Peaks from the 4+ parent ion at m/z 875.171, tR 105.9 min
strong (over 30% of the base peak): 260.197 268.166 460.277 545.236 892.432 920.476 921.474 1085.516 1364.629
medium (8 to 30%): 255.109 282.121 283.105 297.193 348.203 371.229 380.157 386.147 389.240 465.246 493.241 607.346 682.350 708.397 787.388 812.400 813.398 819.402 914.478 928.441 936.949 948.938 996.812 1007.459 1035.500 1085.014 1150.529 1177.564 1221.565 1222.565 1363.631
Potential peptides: unassigned

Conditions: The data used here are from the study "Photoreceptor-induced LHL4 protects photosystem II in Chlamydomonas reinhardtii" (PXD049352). Material from Chlamydomonas reinhardtii was analysed. The peptides come from proteins digested with trypsin. Acquired on Orbitrap Exploris 480.